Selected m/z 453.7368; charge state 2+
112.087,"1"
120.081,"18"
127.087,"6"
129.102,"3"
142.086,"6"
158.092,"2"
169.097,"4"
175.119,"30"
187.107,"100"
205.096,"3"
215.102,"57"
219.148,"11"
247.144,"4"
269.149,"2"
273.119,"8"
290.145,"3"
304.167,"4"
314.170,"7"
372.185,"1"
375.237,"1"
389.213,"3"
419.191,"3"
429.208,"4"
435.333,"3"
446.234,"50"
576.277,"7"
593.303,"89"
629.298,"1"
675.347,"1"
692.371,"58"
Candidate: DVVFGVDR (99%)
Modifications: none; Monoisotopic mass: 905.4607 Da; Precursor error: -1.8 ppm; Bonds covered: 6 of 7; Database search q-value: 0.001; Precursor neutral mass: 905.459 Da
Interpreted peaks: a2 (187.11); y5 (593.30); y6 (692.37); b2 (215.10); y4 (446.23); y1 (175.12); immonium F (120.08); int. VF-CO (219.15); y2-NH3 (273.12); y5-NH3 (576.28); b3 (314.17); int. VFG (304.17); int. VF (247.14); y4-NH3 (429.21); y3 (389.21); y2 (290.15); int. FGVD (419.19); int. FG (205.10); y1-NH3 (158.09); immonium R-NH3 (112.09); y3-NH3 (372.19); y6-NH3 (675.35)

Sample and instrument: Digestion was done with trypsin. The data come from Q Exactive.